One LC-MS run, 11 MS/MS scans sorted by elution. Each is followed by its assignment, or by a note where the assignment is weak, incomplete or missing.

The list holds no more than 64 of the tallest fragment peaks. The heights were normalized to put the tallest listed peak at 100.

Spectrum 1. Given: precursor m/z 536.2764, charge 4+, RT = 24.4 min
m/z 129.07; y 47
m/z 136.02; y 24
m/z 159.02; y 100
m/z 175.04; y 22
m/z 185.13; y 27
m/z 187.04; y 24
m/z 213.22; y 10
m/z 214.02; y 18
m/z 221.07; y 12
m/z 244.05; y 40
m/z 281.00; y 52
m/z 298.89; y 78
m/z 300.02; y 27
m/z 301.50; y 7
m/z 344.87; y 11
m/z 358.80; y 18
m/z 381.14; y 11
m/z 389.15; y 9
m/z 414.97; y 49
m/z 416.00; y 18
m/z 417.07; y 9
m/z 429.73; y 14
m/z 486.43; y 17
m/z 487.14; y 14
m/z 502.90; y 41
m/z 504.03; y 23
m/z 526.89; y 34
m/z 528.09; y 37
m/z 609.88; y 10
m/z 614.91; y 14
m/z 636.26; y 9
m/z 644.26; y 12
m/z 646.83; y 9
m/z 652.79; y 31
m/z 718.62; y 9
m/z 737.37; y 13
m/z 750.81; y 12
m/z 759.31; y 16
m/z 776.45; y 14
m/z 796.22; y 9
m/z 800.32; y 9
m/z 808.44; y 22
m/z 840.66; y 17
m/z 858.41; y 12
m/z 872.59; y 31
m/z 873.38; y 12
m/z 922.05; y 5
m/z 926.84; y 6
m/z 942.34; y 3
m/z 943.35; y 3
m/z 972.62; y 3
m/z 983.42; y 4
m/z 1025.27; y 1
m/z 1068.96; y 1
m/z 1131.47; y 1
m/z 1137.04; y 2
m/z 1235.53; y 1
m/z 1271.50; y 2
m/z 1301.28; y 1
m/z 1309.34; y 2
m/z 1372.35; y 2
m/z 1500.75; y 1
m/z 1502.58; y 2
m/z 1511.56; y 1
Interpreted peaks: 244.05 (y2+); 381.14 (y3+); 528.09 (y4+); 796.22 (y6+); 1271.50 (y10+); 636.26 (y10++); 750.81 (y12++); 808.44 (y13++); 872.59 (y14++); 922.05 (y15++); 614.91 (y15+++); 652.79 (y16+++); 187.04 (b2+); 942.34 (b9+); 129.07 (y1-H2O+); 159.02 (a2+)
Hits:
1. SVLVKDTQAM[Oxidation]KEMHFHPK	75%
2. SVLVKDTQAMKEM[Oxidation]HFHPK	25%
The peaks do not settle the modification site.

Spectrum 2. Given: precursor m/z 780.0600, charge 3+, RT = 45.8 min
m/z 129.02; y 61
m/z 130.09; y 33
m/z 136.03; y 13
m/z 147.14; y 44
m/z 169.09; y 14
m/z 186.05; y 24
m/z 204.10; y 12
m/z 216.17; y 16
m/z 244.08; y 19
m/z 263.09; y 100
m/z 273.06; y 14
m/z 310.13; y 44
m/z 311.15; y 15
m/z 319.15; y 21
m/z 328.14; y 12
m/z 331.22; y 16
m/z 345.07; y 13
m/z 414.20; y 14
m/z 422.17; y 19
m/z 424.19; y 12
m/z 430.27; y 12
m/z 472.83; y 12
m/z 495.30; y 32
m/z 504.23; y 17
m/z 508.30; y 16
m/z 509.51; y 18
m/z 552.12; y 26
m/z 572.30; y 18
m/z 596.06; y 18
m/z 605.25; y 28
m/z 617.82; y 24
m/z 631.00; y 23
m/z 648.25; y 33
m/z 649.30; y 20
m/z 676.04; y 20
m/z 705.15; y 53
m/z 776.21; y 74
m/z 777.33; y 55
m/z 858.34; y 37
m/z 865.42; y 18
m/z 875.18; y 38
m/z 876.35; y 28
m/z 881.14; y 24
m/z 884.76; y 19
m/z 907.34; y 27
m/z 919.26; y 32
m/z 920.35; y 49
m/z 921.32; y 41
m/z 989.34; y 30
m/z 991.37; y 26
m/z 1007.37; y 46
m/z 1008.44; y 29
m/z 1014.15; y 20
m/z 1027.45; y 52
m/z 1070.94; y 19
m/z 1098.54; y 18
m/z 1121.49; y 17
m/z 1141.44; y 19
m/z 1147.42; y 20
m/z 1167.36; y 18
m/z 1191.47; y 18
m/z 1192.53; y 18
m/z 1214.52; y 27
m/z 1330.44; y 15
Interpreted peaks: 147.14 (y1+); 204.10 (y2+); 319.15 (y3+); 648.25 (y6+); 705.15 (y7+); 776.21 (y8+); 875.18 (y9+); 1147.42 (y12+); 508.30 (b5+); 605.25 (b6+); 1007.37 (b10+); 504.23 (b10++); 1191.47 (b12+); 596.06 (b12++); 129.02 (y1-H2O+); 989.34 (b10-H2O+); 244.08 (a3+); 186.05 (y2-H2O+ or b4++); 1008.44 (b10+ 13C)
Hits:
1. SLAVHPDSVTIASGQVAGNSQDGK	90%
Modified residues: none | Error: +0.9 ppm | Stretches of unproven order: S1-H5, D7-T10, I11-A12, S13-Q15, N19-Q21

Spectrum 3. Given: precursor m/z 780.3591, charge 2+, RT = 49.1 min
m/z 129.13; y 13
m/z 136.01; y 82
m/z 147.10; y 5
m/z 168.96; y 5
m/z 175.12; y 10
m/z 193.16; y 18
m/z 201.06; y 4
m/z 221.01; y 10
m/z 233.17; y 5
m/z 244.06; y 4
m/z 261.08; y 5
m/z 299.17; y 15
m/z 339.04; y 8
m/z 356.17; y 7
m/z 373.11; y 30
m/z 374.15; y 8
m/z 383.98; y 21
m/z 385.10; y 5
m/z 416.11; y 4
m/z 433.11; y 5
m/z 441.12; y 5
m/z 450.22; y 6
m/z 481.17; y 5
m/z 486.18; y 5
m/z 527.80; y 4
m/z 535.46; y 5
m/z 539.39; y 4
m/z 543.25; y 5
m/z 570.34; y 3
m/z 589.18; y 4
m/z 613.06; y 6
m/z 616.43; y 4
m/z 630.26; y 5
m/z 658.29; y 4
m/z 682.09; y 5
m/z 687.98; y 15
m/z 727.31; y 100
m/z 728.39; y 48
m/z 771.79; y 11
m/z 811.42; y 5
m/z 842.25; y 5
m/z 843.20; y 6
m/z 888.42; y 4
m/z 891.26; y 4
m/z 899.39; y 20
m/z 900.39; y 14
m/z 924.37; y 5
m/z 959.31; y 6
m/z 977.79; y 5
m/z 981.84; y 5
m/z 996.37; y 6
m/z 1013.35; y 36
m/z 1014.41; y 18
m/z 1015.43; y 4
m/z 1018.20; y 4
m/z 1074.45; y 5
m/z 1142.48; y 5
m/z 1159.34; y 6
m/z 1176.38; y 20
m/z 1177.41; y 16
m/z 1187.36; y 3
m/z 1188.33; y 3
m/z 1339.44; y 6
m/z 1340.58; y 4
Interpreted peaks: 175.12 (y1+); 373.11 (y3+); 486.18 (y4+); 543.25 (y5+); 630.26 (y6+); 727.31 (y7+); 842.25 (y8+); 899.39 (y9+); 450.22 (y9++); 1013.35 (y10+); 1176.38 (y11+); 1339.44 (y12+); 221.01 (b2+); 383.98 (b3+); 1074.45 (b10+); 1187.36 (b11+); 996.37 (y10-NH3+); 193.16 (a2+); 136.01 (imm Y); 374.15 (y3+ 13C); 385.10 (b3+ 13C); 728.39 (y7+ 13C); 900.39 (y9+ 13C); 1014.41 (y10+ 13C); 1177.41 (y11+ 13C); 1340.58 (y12+ 13C)
Hits:
1. GYYYNGDPSGLPTR	99%
Modified residues: none | Error: -1.0 ppm | Organism: Xenopus laevis | Stretches of unproven order: G1-Y2, P12-T13

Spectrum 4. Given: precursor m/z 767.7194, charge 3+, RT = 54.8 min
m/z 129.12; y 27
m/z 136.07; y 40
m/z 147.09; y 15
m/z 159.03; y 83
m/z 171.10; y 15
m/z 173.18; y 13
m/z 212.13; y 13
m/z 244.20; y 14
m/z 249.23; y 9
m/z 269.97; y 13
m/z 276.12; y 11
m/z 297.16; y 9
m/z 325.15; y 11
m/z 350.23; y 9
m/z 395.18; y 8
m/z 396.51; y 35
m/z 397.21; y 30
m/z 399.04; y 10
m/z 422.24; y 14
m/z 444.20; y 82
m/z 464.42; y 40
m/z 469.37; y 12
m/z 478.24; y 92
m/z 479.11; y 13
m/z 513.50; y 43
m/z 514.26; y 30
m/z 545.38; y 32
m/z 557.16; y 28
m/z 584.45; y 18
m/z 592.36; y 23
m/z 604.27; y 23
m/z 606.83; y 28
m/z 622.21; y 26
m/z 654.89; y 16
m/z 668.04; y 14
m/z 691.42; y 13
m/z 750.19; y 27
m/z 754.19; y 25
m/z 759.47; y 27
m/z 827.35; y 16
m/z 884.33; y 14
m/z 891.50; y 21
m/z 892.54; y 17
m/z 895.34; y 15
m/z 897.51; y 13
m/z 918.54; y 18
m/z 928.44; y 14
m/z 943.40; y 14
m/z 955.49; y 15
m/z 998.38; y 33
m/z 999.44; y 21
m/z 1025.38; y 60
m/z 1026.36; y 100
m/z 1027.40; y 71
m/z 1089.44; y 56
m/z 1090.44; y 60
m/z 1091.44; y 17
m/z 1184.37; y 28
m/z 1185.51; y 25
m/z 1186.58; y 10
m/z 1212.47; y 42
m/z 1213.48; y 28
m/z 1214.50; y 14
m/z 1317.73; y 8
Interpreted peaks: 147.09 (y1+); 422.24 (y4+); 592.36 (y6+); 691.42 (y7+); 891.50 (y9+); 1089.44 (y11+); 545.38 (y11++); 464.42 (b4+); 396.51 (b7++); 955.49 (b8+); 478.24 (b8++); 513.50 (b9++); 1212.47 (b10+); 606.83 (b10++); 1026.36 (b9+ or y19++); 136.07 (imm Y); 159.03 (imm W); 1213.48 (b10+ 13C)
Hits:
1. HLRGDVNYAWPTAEVAVM[Oxidation]GAK	99%
Modified residues: oxidation on M18 | Error: -0.4 ppm | Stretches of unproven order: H1-G4, D5-N7, P11-T12, A13-E14, A16-V17, M18-A20

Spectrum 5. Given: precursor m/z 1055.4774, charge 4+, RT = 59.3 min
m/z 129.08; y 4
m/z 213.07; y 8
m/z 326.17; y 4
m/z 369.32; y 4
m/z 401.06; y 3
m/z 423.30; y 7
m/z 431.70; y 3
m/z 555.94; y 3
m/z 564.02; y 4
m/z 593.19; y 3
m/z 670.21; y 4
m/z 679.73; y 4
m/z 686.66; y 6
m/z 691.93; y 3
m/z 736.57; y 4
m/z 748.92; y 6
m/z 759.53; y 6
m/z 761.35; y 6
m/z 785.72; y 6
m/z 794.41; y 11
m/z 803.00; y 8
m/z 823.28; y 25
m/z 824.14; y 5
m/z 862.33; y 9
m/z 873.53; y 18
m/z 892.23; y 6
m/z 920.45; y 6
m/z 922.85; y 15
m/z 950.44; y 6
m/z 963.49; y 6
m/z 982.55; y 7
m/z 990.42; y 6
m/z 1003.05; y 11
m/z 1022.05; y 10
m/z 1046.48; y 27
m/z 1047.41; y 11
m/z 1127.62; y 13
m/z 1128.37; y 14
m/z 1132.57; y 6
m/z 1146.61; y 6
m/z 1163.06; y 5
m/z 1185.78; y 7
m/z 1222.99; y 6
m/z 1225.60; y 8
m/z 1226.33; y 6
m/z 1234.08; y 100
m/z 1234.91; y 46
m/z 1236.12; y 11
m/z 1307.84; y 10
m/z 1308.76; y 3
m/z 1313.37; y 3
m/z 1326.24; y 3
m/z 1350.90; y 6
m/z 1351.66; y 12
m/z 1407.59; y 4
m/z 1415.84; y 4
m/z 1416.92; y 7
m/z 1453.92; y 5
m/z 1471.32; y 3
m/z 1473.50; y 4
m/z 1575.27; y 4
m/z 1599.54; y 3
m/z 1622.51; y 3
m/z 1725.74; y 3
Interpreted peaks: 990.42 (y8+); 679.73 (y11++); 873.53 (y15++); 1003.05 (y18++); 1046.48 (y19++); 1128.37 (y20++); 1234.08 (y22++); 823.28 (y22+++); 1307.84 (y23++); 1350.90 (y24++); 1415.84 (y25++); 761.35 (b7+); 794.41 (b15-H2O++); 1127.62 (b21-H2O++); 862.33 (y7+ or b8+)
Hits:
1. TFRGGQNTPVESDESFPDYSGSDNSGEPRDQQVLYPSR	90%
Modified residues: none | Error: +0.2 ppm | Organism: Xenopus laevis | Stretches of unproven order: T1-N7, T8-D13, P17-D18, G21-D23, N24-E27, P28-D30, Q31-R38

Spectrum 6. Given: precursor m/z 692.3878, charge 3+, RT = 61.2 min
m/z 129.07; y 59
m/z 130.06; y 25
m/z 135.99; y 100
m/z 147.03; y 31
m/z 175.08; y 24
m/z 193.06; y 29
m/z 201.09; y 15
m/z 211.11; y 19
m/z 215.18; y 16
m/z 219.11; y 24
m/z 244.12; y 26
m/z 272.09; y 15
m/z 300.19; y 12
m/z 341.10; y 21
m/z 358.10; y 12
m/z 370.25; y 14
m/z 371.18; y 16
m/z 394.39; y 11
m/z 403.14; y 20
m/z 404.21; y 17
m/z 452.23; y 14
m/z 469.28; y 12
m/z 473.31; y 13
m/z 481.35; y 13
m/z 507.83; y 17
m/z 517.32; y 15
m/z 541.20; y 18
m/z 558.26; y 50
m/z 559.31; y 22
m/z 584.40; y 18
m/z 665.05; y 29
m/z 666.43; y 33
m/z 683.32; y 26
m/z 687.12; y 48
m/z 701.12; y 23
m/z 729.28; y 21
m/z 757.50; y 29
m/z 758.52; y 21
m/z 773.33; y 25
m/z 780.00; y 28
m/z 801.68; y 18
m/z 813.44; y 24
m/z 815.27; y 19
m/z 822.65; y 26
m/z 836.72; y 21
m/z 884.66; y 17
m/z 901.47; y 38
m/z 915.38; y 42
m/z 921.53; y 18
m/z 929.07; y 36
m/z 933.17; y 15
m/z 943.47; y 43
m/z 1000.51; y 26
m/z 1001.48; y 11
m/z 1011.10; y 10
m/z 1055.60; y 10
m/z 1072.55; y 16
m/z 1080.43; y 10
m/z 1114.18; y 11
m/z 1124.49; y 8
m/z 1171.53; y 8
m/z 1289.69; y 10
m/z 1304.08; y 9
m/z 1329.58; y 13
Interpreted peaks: 147.03 (y1+); 558.26 (y5+); 901.47 (y8+); 1000.51 (y9+); 1329.58 (y12+); 780.00 (y14++); 836.72 (y15++); 929.07 (y17++); 219.11 (b2+); 517.32 (b5+); 1289.69 (b12+); 129.07 (y1-H2O+); 201.09 (b2-H2O+); 272.09 (b3-H2O+); 729.28 (b7-NH3+ or y13++); 559.31 (y5+ 13C); 1001.48 (y9+ 13C)
Hits:
1. FAANITKESIVDVEGVVRK	99%
Modified residues: none | Error: -0.3 ppm | Stretches of unproven order: F1-A2, A3-N4, T6-K7, E8-I10, V13-E14, G15-R18

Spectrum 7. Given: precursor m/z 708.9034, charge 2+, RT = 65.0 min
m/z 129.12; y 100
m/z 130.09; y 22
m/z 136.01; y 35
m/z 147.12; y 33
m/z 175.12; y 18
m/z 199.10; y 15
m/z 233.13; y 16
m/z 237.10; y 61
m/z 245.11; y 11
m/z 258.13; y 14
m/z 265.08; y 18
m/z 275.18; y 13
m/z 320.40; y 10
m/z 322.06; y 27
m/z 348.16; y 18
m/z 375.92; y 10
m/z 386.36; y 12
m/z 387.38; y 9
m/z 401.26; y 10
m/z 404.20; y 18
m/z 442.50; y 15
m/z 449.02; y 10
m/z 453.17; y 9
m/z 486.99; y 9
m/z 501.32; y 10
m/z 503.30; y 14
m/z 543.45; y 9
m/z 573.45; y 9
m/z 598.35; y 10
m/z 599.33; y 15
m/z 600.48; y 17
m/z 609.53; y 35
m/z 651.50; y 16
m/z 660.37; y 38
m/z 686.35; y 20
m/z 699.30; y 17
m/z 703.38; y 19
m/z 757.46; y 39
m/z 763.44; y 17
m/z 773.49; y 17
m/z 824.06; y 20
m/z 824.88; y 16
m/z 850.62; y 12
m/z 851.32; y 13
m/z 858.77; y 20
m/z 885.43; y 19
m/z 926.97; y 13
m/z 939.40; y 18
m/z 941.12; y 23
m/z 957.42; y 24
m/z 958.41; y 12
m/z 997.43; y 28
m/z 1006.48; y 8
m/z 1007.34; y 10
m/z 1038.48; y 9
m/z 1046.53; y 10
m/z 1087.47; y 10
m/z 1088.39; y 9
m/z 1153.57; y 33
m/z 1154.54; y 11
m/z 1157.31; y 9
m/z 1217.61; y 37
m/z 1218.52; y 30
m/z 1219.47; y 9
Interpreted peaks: 175.12 (y1+); 573.45 (y4+); 757.46 (y6+); 1217.61 (y10+); 609.53 (y10++); 660.37 (y5+ or b6+); 957.42 (y8+ or b9+); 136.01 (imm Y); 1218.52 (y10+ 13C)
Hits:
1. AKPYSLPSLVWR	98%
Modified residues: none | Error: -0.2 ppm | Stretches of unproven order: A1-K2, P3-L6, P7-S8, L9-W11

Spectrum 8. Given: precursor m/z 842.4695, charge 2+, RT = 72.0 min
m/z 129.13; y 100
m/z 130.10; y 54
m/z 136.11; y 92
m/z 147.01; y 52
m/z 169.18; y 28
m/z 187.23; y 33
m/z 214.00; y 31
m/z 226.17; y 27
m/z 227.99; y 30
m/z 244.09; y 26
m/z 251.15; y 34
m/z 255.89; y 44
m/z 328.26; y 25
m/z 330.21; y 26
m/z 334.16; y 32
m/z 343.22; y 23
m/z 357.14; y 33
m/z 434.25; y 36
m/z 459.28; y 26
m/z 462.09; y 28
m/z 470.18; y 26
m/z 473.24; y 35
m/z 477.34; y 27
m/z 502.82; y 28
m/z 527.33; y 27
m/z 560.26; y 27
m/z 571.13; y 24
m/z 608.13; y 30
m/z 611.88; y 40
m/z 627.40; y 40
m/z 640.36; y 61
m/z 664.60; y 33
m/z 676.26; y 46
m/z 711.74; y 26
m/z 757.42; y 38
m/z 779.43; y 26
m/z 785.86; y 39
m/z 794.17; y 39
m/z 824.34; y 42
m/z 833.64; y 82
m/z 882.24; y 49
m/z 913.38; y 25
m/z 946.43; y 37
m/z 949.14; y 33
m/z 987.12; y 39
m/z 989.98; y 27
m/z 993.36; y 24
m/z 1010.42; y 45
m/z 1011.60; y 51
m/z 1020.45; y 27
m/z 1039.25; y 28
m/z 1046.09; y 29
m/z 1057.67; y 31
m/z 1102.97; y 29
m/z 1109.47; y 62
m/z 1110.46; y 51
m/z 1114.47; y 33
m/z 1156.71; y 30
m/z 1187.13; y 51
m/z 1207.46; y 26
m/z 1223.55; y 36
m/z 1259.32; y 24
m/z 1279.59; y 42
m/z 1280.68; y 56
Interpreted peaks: 147.01 (y1+); 882.24 (y8+); 1010.42 (y9+); 1109.47 (y10+); 611.88 (y11++); 1279.59 (y12+); 676.26 (y13++); 757.42 (y14++); 785.86 (y15++); 334.16 (b3+); 462.09 (b5+); 993.36 (y9-NH3+); 913.38 (b9-H2O+); 640.36 (y6+ or y12++); 833.64 (parent-H2O++); 136.11 (imm Y); 1110.46 (y10+ 13C)
Hits:
1. LGYAGIVKEISFGTTK	99%
Modified residues: none | Error: +0.1 ppm | Stretches of unproven order: E9-T15

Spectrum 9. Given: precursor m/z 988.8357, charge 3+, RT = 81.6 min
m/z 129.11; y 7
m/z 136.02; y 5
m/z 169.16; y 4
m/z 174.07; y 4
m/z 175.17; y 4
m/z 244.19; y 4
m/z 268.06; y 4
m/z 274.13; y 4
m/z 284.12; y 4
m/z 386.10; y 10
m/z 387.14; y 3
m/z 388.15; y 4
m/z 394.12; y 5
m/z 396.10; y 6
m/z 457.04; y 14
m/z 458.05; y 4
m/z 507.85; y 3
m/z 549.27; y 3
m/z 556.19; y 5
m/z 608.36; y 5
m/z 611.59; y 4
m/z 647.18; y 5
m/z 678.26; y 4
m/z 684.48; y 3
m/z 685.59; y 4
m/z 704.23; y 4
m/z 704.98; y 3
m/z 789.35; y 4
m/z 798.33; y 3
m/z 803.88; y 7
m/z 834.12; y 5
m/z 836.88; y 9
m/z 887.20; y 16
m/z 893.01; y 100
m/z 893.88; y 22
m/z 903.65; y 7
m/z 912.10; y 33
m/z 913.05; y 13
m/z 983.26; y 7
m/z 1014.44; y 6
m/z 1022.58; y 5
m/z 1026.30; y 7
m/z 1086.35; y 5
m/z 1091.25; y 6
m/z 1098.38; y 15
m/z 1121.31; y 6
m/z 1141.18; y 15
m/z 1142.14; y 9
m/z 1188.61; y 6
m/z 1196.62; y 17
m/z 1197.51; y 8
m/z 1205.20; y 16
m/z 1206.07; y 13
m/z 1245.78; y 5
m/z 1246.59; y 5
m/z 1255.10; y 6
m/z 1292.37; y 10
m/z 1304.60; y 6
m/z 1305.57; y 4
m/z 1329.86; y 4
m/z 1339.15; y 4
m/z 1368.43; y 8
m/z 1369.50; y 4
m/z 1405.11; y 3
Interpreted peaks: 175.17 (y1+); 798.33 (y6+); 912.10 (y16++); 1141.18 (y20++); 1205.20 (y21++); 836.88 (y22+++); 893.01 (y24+++); 174.07 (b1+); 386.10 (b3+); 457.04 (b4+); 556.19 (b5+); 887.20 (y24-NH3+++ or y24-H2O+++); 387.14 (b3+ 13C); 458.05 (b4+ 13C)
Hits:
1. [Acetyl]-MDPAVQTELDGESLSQPGRLPERLQR	90%
Modified residues: acetylation on the N-terminus | Error: +2.8 ppm | Organism: Xenopus laevis | Stretches of unproven order: T7-D10, G11-L20, P21-Q25

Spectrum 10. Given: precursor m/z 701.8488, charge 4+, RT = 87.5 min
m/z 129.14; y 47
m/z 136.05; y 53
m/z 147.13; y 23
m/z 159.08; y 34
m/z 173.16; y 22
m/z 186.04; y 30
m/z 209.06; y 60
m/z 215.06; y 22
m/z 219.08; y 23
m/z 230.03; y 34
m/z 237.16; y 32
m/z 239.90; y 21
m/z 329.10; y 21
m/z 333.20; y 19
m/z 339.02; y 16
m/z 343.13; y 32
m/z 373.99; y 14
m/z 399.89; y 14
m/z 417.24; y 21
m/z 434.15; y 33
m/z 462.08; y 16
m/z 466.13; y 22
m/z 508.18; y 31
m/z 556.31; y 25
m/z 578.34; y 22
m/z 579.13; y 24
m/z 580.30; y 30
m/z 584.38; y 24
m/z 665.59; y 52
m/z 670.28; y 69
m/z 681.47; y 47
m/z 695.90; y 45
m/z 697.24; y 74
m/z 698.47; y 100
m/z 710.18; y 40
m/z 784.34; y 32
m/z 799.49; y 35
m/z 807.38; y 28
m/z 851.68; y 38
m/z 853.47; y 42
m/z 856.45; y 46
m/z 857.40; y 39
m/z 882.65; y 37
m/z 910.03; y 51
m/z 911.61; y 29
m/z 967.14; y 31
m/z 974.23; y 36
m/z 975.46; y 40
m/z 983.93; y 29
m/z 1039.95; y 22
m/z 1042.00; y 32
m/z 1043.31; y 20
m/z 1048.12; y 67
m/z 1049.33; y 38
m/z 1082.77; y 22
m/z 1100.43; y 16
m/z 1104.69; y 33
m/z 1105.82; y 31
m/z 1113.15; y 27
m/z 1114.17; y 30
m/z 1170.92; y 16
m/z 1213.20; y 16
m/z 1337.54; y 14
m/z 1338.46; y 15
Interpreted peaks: 147.13 (y1+); 584.38 (y8++); 784.34 (y12++); 910.03 (y14++); 1048.12 (y16++); 237.16 (b2+); 466.13 (b4+); 579.13 (b5+); 710.18 (b6+); 1100.43 (b9+); 1338.46 (b11+); 670.28 (b11++); 129.14 (y1-H2O+); 219.08 (b2-H2O+); 209.06 (a2+); 159.08 (imm W)
Hits:
1. HVDNIMFENHTIADRFLDFWRK	99%
Modified residues: none | Error: +0.3 ppm | Stretches of unproven order: H1-V2, D3-N4, F7-E8, I12-D14, R15-R21

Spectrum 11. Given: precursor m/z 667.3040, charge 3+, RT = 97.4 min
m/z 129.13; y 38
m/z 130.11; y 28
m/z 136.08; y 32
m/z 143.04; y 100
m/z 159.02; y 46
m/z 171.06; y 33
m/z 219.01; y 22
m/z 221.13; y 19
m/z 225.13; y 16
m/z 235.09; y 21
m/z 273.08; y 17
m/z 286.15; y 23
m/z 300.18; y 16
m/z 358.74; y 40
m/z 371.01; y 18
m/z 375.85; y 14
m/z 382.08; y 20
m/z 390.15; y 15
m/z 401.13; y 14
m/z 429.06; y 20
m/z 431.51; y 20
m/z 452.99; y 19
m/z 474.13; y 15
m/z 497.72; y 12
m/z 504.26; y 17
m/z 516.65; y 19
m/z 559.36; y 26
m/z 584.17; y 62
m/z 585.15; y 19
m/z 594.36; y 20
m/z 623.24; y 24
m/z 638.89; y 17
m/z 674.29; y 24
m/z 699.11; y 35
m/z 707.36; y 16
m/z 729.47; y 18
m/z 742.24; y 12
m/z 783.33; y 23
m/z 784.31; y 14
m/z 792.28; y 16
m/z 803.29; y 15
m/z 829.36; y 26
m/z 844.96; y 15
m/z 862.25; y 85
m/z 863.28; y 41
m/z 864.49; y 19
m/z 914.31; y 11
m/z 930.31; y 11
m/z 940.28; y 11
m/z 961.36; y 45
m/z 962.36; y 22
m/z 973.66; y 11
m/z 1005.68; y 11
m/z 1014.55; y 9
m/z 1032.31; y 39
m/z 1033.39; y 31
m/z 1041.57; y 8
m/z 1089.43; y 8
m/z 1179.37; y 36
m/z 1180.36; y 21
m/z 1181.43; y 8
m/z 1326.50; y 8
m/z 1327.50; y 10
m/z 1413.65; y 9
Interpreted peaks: 390.15 (y4+); 584.17 (y6+); 699.11 (y7+); 862.25 (y8+); 431.51 (y8++); 961.36 (y9+); 1032.31 (y10+); 516.65 (y10++); 1179.37 (y11+); 1326.50 (y12+); 1413.65 (y13+); 707.36 (y13++); 171.06 (b2+); 286.15 (b3+); 401.13 (b4+); 674.29 (b6+); 803.29 (b7-H2O+); 143.04 (a2+); 940.28 (a8+); 136.08 (imm Y); 159.02 (imm W); 585.15 (y6+ 13C); 863.28 (y8+ 13C); 962.36 (y9+ 13C); 1033.39 (y10+ 13C); 1180.36 (y11+ 13C)
Hits:
1. GLDDWSFFAVYDGHAGSR	99%
Modified residues: none | Error: +2.1 ppm | Stretches of unproven order: G1-L2, G13-H14, A15-R18

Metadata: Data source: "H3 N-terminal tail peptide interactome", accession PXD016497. organism=Xenopus laevis. Experimental condition: material: egg extract; extract: biotinylated H3.3 N-terminal tail peptide pull-down, streptavidin beads. The peptides result from digestion with trypsin. Fragmentation was carried out by HCD, with Orbitrap Fusion as the instrument. MS2 resolution: low (0.5 m/z tolerance).